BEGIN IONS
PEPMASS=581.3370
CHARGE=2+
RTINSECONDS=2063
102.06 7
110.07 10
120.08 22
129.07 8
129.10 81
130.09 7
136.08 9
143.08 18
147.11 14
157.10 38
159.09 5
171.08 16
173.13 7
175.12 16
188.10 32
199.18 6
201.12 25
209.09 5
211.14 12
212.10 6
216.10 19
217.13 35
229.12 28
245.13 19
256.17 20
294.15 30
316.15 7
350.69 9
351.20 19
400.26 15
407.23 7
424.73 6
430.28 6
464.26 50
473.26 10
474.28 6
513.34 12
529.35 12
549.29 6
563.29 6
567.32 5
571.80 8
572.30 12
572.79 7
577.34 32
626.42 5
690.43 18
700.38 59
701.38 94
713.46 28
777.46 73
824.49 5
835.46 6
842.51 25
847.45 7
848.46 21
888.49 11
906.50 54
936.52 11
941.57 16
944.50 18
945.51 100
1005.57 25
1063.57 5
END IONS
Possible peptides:
1. GVVESLLGIM[+15.9949]K, confident, 99%
Share of listed intensity explained: 44%; Bonds covered: 9 of 10; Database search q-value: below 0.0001; Protein's organism: Nitratidesulfovibrio vulgaris; Neutral mass: 1160.659 Da
Assignments: {"y1": 147.11, "y2": 294.15, "y3": 407.23, "y4": 464.26, "y5": 577.34, "y6": 690.43, "y7": 777.46, "y8": 906.50, "y9": 1005.57, "b2": 157.10, "b3": 256.17, "y1-NH3": 130.09, "y4-CH4SO": 400.26, "y5-CH4SO": 513.34, "y6-CH4SO": 626.42, "y7-CH4SO": 713.46, "y8-CH4SO": 842.51, "y8-H2O": 888.49, "y9-CH4SO": 941.57, "b6-H2O": 567.32, "a2": 129.10, "internal VES": 316.15, "imm(E)": 102.06}
Likely co-fragmented peptide: NTPFPEIWR [z=2] - y1 175.12, b2 216.10, y3 474.28, y5 700.38, y6 847.45, y7 944.50

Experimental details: Species listed for the study: Nitratidesulfovibrio vulgaris str. Hildenborough and Methanococcus maripaludis S2. Protease: trypsin. Peptides were fragmented with HCD and the spectra were recorded on Orbitrap Exploris 480.